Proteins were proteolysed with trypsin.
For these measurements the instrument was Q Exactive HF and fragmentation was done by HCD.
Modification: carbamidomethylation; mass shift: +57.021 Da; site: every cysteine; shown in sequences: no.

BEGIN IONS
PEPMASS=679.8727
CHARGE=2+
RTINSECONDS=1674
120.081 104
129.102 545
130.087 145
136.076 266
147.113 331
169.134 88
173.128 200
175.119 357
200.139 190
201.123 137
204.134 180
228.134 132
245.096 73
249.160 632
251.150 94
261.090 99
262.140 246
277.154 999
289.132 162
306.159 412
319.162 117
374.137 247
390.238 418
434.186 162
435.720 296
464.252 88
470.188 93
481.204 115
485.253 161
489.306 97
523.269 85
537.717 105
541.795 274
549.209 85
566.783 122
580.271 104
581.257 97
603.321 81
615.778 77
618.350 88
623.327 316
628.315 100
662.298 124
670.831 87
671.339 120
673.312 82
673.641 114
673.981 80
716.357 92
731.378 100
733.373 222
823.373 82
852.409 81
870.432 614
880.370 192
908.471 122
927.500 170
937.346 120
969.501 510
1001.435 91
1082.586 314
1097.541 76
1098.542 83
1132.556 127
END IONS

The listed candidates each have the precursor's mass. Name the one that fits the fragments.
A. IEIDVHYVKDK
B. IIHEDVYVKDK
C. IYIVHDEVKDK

Candidate C: IYIVHDEVKDK. Matched b and y ion counts: 9 for A, 11 for B and 14 for C.

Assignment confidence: 99%
Marked peaks:
ion	m/z
y1-H2O+	129.102
y1-NH3+	130.087
Imm-Y	136.076
y1+	147.113
a2+	249.160
y2+	262.140
b2+	277.154
b3+	390.238
b7++	435.720
internal VHDE	481.204
b8++	485.253
b4+	489.306
y9++	541.795
y5+	618.350
y10++	623.327
y6+	733.373
b7+	870.432
b8+	969.501
y9+	1082.586